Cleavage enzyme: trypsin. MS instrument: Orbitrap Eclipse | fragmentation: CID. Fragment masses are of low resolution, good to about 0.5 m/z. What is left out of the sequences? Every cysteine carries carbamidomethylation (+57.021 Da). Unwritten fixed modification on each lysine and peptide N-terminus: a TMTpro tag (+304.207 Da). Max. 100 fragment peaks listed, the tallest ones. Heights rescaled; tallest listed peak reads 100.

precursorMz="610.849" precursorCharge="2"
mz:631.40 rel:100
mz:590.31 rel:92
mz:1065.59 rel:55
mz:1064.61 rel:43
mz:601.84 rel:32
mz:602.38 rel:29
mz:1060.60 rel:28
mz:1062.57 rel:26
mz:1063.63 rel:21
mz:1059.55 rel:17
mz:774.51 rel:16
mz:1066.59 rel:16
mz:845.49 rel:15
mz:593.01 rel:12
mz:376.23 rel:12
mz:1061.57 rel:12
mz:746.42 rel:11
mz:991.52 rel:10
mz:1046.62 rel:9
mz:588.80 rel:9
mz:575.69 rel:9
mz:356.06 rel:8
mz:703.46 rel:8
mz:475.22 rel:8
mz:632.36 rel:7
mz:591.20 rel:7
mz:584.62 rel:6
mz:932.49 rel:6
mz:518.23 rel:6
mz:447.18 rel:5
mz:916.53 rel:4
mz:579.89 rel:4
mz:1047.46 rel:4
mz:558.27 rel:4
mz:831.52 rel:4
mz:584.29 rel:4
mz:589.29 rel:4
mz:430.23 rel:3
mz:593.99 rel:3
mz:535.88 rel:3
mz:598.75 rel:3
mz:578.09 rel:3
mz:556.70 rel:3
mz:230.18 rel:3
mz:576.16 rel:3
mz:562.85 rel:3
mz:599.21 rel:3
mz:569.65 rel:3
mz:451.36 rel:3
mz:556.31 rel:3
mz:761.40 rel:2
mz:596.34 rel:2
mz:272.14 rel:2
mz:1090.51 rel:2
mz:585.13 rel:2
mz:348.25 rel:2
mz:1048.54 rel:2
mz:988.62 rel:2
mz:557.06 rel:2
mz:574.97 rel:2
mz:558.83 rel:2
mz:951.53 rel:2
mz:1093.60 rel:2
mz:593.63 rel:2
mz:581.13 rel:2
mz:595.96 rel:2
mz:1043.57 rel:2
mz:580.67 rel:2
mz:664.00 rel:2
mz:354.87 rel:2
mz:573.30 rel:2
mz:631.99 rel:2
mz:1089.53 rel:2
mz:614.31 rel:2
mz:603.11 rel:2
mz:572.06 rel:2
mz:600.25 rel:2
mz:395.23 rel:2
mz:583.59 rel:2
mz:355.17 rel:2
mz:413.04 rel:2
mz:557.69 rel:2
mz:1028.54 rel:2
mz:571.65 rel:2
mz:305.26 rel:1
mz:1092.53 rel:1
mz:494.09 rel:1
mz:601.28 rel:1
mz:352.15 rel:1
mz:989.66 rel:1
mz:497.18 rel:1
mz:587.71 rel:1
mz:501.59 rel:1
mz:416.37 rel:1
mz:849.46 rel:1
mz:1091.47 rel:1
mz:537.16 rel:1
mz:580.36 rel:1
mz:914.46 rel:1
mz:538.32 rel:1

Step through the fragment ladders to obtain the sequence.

The neutral mass calculated from the precursor m/z 610.849 and charge 2+ is 1219.683 Da.

Take water plus a proton (19.018) as the start and read the y series from the C-terminus:
y? 447.18: +428.16 = a gap of unknown composition
y? 518.23: +71.05 = A
y? 631.40: +113.17 = L/I
y? 746.42: +115.02 = D
y? 845.49: +99.07 = V
What is left from the last y ion to MH+: 375.20 = A with the terminal +304.21

b ladder, read from the N-terminal end, beginning with a proton (1.007):
b1 376.23: +375.22 = A with the terminal +304.21
b2 475.22: +98.99 = V
b3 590.31: +115.09 = D
b4 703.46: +113.15 = L/I
b5 774.51: +71.05 = A
b6 831.52: +57.01 = G
b7 932.49: +100.97 = T
b8 1046.62: +114.13 = N
End of the b ladder to MH+ - H2O: 156.06 = R

Peptide match AVDLAGTNR; calc. mass 1219.685 Da. Telling L from I takes more than these masses.

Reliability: 99%
Peaks accounted for: y2-NH3 = 272.14 | a1 = 348.25 | b1 = 376.23 | y4-NH3 = 430.23 | y4 = 447.18 | b2 = 475.22 | y5 = 518.23 | b3 = 590.31 | b3 iso1 = 591.20 | parent-H2O++ = 601.84 | y6 = 631.40 | b4 = 703.46 | y7 = 746.42 | b5 = 774.51 | b6 = 831.52 | y8 = 845.49 | b7 = 932.49 | b8 = 1046.62 | b8 iso1 = 1047.46